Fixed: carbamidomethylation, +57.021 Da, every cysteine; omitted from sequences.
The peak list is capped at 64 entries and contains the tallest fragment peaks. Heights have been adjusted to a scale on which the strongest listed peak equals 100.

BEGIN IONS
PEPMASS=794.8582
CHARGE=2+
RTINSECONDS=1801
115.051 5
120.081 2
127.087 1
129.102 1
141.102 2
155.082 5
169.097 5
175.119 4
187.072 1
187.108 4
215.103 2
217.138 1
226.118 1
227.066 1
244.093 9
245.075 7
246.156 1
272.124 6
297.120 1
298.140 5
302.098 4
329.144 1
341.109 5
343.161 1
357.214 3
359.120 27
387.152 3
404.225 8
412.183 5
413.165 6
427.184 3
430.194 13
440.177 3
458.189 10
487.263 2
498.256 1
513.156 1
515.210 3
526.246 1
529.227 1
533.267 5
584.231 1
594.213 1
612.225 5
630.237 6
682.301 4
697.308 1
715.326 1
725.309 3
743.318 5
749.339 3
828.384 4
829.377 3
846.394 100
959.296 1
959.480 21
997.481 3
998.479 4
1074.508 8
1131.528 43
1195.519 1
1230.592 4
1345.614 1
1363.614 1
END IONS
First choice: GGEDVGDIPSEEGTAR
Match probability: 99%
Modifications: none; Formula: C63H101N19O29; Calculated monoisotopic mass: 1587.7013 Da; Share of listed intensity explained: 82%; Cleavages seen: 12 of 15; Protein's organism: Myxococcus xanthus; Observed mass: 1587.702 Da
Explained peaks:
  175.119 y1+ +R
  246.156 y2+ +A
  404.225 y4+ +GT
  533.267 y5+ +E
  749.339 y7+ +SE
  846.394 y8+ +P
  959.480 y9+ +I
  1074.508 y10+ +D
  1131.528 y11+ +G
  1230.592 y12+ +V
  1345.614 y13+ +D
  115.051 b2+ +GG
  244.093 b3+ +E
  359.120 b4+ +D
  458.189 b5+ +V
  515.210 b6+ +G
  630.237 b7+ +D
  743.318 b8+ +I
  828.384 y8-H2O+
  341.109 b4-H2O+
  440.177 b5-H2O+
  612.225 b7-H2O+
  725.309 b8-H2O+
  430.194 a5+
  715.326 a8+
  187.072 int. GE
  187.108 int. DV-CO
  215.103 int. DV
  227.066 int. ED-H2O
  245.075 int. ED
  272.124 int. DVG
  302.098 int. GED
  387.152 int. DVGD

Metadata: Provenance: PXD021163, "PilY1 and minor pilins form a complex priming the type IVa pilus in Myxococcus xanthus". This one is from Myxococcus xanthus DK 1622. Conditions of this sample: strain: DK1622 derivative. Cleaved with trypsin. Acquisition was done on Q Exactive.